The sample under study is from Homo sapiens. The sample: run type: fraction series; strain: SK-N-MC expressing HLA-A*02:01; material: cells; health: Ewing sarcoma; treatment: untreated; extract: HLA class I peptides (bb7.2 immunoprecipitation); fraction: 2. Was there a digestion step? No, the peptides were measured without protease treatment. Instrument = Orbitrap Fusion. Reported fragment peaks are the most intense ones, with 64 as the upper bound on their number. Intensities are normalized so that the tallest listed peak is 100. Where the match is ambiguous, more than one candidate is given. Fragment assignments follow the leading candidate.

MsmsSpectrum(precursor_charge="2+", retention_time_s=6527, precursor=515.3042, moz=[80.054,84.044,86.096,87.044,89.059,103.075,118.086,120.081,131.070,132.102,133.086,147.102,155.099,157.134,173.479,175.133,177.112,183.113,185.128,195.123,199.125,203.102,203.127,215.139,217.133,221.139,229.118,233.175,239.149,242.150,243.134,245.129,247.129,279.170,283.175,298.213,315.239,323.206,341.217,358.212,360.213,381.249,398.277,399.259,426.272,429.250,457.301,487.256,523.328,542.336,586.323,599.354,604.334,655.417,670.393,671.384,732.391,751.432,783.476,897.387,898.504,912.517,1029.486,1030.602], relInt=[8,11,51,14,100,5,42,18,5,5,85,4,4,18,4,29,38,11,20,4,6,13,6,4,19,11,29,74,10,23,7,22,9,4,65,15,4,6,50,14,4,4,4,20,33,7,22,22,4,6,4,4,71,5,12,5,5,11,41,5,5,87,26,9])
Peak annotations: immonium E-H2O = 84.044, immonium L/I = 86.096, y1 = 118.086, immonium F = 120.081, a2 = 157.134, b2 = 185.128, y2-H2O = 229.118, y2 = 247.129, b3 = 298.213, int PFL = 358.212, y3 = 360.213, a4 = 398.277, b4 = 426.272, int PFLE = 487.256, b5 = 523.328, y5-H2O = 586.323, y5 = 604.334, b6 = 670.393, y6 = 732.391, b7 = 783.476, b8 = 912.517
Possible identities:
- ALLQPFLEV - very high, 99%
Mods: none
Chemical formula: C50H80N10O13
Error: +3.1 ppm
Backbone bonds with an ion: 7 of 8
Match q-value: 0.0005
Source protein: L-xylulose reductase (DCXR, Q7Z4W1)
Residues: 87-95
Species: Homo sapiens
Stretches of unproven order: A1-L2